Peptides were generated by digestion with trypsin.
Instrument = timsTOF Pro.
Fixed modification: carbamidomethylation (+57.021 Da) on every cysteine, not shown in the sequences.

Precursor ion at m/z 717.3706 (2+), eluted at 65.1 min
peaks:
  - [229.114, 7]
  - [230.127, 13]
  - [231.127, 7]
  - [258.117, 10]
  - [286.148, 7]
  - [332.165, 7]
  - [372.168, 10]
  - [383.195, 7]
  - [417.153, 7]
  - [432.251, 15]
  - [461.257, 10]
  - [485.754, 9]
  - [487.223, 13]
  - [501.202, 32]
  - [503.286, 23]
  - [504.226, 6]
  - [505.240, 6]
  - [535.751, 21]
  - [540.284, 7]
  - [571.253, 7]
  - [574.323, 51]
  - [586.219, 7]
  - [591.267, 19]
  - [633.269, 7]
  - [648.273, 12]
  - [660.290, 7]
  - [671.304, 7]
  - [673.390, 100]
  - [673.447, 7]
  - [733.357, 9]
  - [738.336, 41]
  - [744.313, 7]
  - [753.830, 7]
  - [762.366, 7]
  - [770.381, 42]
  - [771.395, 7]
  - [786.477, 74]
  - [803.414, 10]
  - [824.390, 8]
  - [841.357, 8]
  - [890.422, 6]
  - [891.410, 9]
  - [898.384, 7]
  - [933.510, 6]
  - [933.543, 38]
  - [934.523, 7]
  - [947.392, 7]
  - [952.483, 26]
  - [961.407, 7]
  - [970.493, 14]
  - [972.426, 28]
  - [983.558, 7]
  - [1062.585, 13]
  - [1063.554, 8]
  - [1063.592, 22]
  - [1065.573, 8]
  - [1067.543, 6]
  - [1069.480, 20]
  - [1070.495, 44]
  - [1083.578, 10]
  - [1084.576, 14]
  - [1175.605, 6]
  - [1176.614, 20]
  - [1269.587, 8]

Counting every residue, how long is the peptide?
13 residues long.

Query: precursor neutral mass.
The m/z less the proton mass (1.00728), all multiplied by 2, is 1432.727 Da.

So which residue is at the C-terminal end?
Residue: arginine (R).

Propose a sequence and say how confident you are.
AWNEFLVAAGLSR
Assignment confidence: 99%

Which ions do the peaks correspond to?
a2 (230.13); b2 (258.12); b3 (372.17); y4 (432.25); b4 (501.20); y5 (503.29); y6 (574.32); b5 (648.27); y7 (673.39); b6-NH3 (744.31); y8 (786.48); y9 (933.54); y10 (1062.59); y11 (1176.61)
Probable second peptide in the scan: KPVADCVISIPSFFTDAER (3+), giving y5 (591.27); y6 (738.34); b7 (770.38); b9 (970.49); y8 (972.43); y9 (1069.48); b10 (1083.58)